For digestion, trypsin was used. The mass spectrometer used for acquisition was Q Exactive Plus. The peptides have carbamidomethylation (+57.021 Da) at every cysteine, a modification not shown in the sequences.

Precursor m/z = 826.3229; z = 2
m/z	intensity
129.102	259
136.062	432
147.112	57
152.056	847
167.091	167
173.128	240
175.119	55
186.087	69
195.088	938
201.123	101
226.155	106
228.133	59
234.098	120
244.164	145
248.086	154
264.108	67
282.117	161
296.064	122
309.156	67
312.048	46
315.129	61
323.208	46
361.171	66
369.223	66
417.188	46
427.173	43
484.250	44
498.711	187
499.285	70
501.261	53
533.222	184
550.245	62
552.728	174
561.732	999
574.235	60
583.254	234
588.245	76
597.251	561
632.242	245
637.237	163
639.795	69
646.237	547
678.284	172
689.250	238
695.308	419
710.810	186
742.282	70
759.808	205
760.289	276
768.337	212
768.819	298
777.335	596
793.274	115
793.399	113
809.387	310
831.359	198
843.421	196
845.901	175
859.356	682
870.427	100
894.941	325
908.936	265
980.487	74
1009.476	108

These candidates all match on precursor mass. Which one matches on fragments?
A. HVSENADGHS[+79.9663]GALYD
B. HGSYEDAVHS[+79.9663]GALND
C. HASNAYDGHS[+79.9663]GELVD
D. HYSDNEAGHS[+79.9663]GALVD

Final answer: B, HGSYEDAVHS[+79.9663]GALND.

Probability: 99%
Fragment annotation:
248.09,y2
361.17,y3
793.27,y7
195.09,b2
282.12,b3
574.24,b5
689.25,b6
760.29,b7
859.36,b8
498.71,b9(2+)
646.24,b12(2+)
759.81,b14(2+)
695.31,y7-H3PO4
264.11,b3-H2O
427.17,b4-H2O
742.28,b7-H2O
533.22,b10-H3PO4(2+)
561.73,b11-H3PO4(2+)
597.25,b12-H3PO4(2+)
637.24,b12-H2O(2+)
710.81,b14-H3PO4(2+)
167.09,a2
831.36,a8
777.34,precursor-H3PO4(2+)
228.13,int. LN
296.06,int. S[+79.9663]GA